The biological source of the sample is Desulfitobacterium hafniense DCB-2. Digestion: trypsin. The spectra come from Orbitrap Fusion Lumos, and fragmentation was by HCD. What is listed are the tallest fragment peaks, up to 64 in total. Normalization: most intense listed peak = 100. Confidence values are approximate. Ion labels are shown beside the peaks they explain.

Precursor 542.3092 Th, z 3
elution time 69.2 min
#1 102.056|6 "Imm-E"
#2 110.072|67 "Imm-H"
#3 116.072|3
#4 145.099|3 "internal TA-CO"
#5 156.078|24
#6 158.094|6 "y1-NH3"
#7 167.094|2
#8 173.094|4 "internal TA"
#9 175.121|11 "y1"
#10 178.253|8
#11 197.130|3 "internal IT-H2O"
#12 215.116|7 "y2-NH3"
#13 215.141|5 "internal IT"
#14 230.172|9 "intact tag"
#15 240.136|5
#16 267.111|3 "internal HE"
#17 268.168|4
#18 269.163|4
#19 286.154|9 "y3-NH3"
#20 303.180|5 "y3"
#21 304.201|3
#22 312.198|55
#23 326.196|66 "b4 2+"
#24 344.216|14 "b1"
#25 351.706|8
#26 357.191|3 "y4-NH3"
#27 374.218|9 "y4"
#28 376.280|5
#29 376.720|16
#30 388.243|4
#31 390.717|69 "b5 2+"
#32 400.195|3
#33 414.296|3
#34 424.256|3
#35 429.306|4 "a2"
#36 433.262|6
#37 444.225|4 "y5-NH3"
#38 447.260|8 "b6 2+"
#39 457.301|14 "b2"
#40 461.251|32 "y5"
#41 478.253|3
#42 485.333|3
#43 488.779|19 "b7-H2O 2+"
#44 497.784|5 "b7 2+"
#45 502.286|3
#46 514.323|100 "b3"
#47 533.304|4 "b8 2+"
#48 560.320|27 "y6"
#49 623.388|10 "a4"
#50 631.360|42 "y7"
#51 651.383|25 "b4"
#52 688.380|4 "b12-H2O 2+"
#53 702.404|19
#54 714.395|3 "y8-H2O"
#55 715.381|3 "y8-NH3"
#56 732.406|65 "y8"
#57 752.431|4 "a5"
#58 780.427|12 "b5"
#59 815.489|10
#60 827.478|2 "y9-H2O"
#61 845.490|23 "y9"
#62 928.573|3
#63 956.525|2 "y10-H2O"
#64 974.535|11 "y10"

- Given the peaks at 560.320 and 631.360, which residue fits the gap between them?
  The separation is 71.040, consistent with alanine (A) at residue mass 71.037.

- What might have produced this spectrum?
  [TMT6plex]-NLGHEITAVSAAGR
Confidence in the match: near certain, 99%

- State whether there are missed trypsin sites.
  Missed cleavages: none.

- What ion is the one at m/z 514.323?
  m/z 514.323: b3, the first 3 residues (NLG), charge 1+.

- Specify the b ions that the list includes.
  b1, b2, b3, b4, b5, b6, b7 and b8.

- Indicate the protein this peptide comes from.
  histidine kinase (Dhaf_0522, B8FUU3), residues 302 to 315.